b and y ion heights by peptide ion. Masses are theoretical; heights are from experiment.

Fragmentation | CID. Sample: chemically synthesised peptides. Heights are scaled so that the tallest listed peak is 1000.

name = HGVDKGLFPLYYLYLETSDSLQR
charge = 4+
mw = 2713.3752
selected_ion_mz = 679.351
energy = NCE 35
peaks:
195.088 [4] [b2]  198.771 [8] [b6^3+]
205.095 [2] [b4^2+]  252.150 [12] [y4^2+]
269.143 [6] [b5^2+]  285.489 [14] [b8^3+]
294.156 [15] [b3]  303.178 [108] [y2]
353.180 [16] [y6^2+]  355.534 [8] [b10^3+]
409.183 [33] [b4]  416.262 [145] [y3]
427.730 [53] [b8^2+]  464.243 [48] [b12^3+]
468.225 [55] [y8^2+]  476.256 [17] [b9^2+]
501.938 [161] [b13^3+]  503.294 [223] [y4]
524.767 [101] [y9^2+]  532.798 [89] [b10^2+]
537.278 [57] [b5]  593.987 [561] [b15^3+]
594.299 [561] [b6]  606.299 [133] [y10^2+]
614.330 [216] [b11^2+]  618.321 [498] [y5]
637.001 [432] [b16^3+]  670.684 [788] [b17^3+]
695.861 [243] [b12^2+]  705.353 [349] [y6]
707.383 [67] [b7]  738.037 [51] [b19^3+]
744.372 [26] [y12^2+]  752.403 [940] [b13^2+]
767.048 [271] [b20^3+]  769.407 [47] [y19^3+]
804.742 [122] [b21^3+]  806.400 [403] [y7]
807.749 [195] [y20^3+]  825.904 [146] [y13^2+]
833.935 [1000] [b14^2+]  840.772 [55] [y21^3+]
847.428 [72] [b22^3+]  854.452 [96] [b8]
882.446 [54] [y14^2+]  890.477 [569] [b15^2+]
930.973 [25] [y15^2+]  935.443 [265] [y8]
951.505 [10] [b9]  954.998 [432] [b16^2+]
1004.507 [12] [y16^2+]  1005.522 [40] [b17^2+]
1048.527 [37] [y9]  1064.589 [9] [b10]
1089.560 [10] [y18^2+]  1106.552 [23] [b19^2+]
1150.068 [44] [b20^2+]  1206.610 [8] [b21^2+]
1211.590 [17] [y10]  1227.652 [4] [b11]
1390.715 [1] [b12]  1908.990 [2] [b16]
//

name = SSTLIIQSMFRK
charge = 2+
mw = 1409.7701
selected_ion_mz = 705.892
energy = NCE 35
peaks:
276.119 [39] [b3]  303.214 [42] [y2]
389.203 [165] [b4]  450.282 [87] [y3]
455.252 [37] [y7^2+]  502.287 [184] [b5]
511.794 [97] [y8^2+]  568.336 [134] [y9^2+]
581.323 [126] [y4]  615.371 [76] [b6]
618.860 [229] [y10^2+]  632.840 [25] [b11^2+]
662.376 [53] [y11^2+]  668.355 [406] [y5]
743.430 [22] [b7]  796.413 [575] [y6]
830.462 [20] [b8]  909.497 [1000] [y7]
961.502 [7] [b9]  1022.582 [382] [y8]
1108.571 [13] [b10]  1135.666 [66] [y9]
1236.713 [17] [y10]  1264.672 [90] [b11]
1323.745 [1] [y11]
//

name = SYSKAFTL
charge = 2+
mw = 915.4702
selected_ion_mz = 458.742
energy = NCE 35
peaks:
132.102 [12] [y1]  233.150 [59] [y2]
251.103 [307] [b2]  269.137 [1] [b5^2+]
338.135 [22] [b3]  342.671 [2] [b6^2+]
380.218 [17] [y3]  393.195 [33] [b7^2+]
415.226 [23] [y7^2+]  451.255 [23] [y4]
466.230 [9] [b4]  537.267 [17] [b5]
579.350 [43] [y5]  666.382 [1000] [y6]
684.335 [79] [b6]  785.383 [146] [b7]
829.445 [5] [y7]
//